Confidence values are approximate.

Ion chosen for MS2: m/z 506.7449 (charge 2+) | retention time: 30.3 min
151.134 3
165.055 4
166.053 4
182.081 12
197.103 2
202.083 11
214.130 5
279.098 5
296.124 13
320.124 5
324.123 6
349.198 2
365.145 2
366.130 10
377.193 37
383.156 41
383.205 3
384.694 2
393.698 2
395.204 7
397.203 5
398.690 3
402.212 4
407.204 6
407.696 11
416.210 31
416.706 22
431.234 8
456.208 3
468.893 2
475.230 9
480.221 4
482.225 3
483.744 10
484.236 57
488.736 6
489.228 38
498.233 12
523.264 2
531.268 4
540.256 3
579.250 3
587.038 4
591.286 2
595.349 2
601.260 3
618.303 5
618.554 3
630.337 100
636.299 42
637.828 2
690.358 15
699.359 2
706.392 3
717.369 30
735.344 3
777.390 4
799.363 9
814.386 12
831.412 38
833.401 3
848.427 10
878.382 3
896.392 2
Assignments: 182.081 y1+; 197.103 b2-NH3+; 202.083 internal-SN; 214.130 b2+; 279.098 y2-NH3+; 296.124 y2+; 349.198 a3+; 365.145 y3-H2O+; 366.130 y3-NH3+; 377.193 b3+; 383.156 y3+; 407.204 b8-H2O++; 407.696 b8-NH3++; 416.210 b8++; 482.225 y4+; 498.233 p-NH3++; 531.268 b5+; 630.337 b6+; 636.299 y6+; 699.359 b7-H2O+; 717.369 b7+; 799.363 y7+; 814.386 b8-NH3+; 831.412 b8+
Proposed peptide: GRYPGVSNY (prob. 0.99)
Chemical formula: C45H65N13O14; Cleavages seen: 6 of 8; From protein: NEDD8-activating enzyme E1 regulatory subunit (NAE1, Q13564); Residues: 440-448; Organism: Homo sapiens; Observed mass: 1011.475 Da

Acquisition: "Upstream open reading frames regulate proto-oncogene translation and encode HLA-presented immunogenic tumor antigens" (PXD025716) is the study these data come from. In terms of species, the sample is from Homo sapiens. Undigested sample; no protease applied. Fragmentation was carried out by CID.